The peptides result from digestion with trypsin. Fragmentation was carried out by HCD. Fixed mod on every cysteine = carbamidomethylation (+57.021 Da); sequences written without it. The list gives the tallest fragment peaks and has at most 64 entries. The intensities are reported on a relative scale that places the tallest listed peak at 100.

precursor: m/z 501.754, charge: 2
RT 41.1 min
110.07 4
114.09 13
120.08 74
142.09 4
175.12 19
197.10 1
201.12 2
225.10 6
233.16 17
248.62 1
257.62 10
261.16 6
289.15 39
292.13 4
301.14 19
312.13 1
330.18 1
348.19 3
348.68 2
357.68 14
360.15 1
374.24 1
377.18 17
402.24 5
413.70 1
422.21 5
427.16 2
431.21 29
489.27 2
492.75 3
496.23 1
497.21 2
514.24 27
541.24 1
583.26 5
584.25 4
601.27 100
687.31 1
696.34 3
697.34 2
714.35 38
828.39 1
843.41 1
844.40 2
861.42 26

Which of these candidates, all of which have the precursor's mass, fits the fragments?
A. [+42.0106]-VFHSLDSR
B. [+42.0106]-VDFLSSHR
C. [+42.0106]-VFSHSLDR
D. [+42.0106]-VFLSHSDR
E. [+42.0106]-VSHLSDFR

The answer is D.

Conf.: secure, 99%
Identified fragments: [(175.12, "y1"), (377.18, "y3"), (514.24, "y4"), (257.62, "y4++"), (601.27, "y5"), (301.14, "y5++"), (714.35, "y6"), (357.68, "y6++"), (861.42, "y7"), (431.21, "y7++"), (142.09, "b1"), (289.15, "b2"), (402.24, "b3"), (489.27, "b4"), (828.39, "b7"), (360.15, "y3-NH3"), (496.23, "y4-H2O"), (497.21, "y4-NH3"), (248.62, "y4-H2O++"), (583.26, "y5-H2O"), (584.25, "y5-NH3"), (292.13, "y5-H2O++"), (696.34, "y6-H2O"), (348.68, "y6-H2O++"), (843.41, "y7-H2O"), (844.40, "y7-NH3"), (422.21, "y7-H2O++"), (114.09, "a1"), (261.16, "a2"), (374.24, "a3"), (492.75, "prec-H2O++"), (197.10, "internal SH-CO"), (201.12, "internal LS"), (225.10, "internal SH"), (312.13, "internal SHS"), (330.18, "internal FLS-H2O"), (348.19, "internal FLS"), (427.16, "internal SHSD"), (110.07, "immonium H"), (120.08, "immonium F")]